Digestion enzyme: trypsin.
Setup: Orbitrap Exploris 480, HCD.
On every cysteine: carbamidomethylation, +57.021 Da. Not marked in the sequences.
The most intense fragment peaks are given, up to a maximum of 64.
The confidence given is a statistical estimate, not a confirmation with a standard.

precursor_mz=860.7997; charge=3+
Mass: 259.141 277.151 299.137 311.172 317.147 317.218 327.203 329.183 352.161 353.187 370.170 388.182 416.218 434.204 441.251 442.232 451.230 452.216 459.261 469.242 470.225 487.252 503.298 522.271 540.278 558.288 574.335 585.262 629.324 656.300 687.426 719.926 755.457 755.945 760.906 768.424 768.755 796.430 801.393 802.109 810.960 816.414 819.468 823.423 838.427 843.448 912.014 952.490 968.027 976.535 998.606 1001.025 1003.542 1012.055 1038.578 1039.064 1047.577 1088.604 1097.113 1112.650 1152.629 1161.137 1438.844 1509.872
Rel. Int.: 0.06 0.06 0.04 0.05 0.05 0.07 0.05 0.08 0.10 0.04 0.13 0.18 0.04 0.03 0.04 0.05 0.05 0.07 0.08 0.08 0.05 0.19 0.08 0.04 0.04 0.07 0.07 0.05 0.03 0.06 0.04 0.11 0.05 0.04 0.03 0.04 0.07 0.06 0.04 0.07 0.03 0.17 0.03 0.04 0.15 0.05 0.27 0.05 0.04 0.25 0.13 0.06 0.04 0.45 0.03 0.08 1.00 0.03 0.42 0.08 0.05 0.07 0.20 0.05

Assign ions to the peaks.
299.137 -> int STQ-H2O, 311.172 -> int TQV-H2O, 317.147 -> int STQ, 317.218 -> y3, 327.203 -> int PTK, 329.183 -> int TQV, 370.170 -> b4-H2O, 388.182 -> b4, 416.218 -> int STQV, 469.242 -> b5-H2O, 470.225 -> b5-NH3, 487.252 -> b5, 503.298 -> y4, 540.278 -> b6-H2O, 558.288 -> b6, 574.335 -> y5, 629.324 -> b7, 687.426 -> y6, 719.926 -> y13++, 810.960 -> y15-NH3++, 819.468 -> y15++, 912.014 -> y17++, 968.027 -> y18-NH3++, 976.535 -> y18++, 998.606 -> y9, 1003.542 -> y19-NH3++, 1012.055 -> y19++, 1039.064 -> y20-NH3++, 1047.577 -> y20++, 1097.113 -> y21++, 1112.650 -> y10, 1152.629 -> y22-NH3++, 1161.137 -> y22++, 1438.844 -> y13, 1509.872 -> y14

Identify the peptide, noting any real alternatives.
1. ASTQVAAEGQQAPTKNPTLLAWVAK [99%]

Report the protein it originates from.
Phosphoenolpyruvate carboxykinase [GTP] (pckG, Q1DCV2), residues 2 to 26.

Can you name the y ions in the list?
y3, y4, y5, y6, y9, y10, y13, y14, y15, y17, y18, y19, y20, y21 and y22.

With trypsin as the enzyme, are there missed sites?
1, namely after K15.

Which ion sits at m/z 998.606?
m/z 998.606: y9, the last 9 residues (PTLLAWVAK), charge 1+.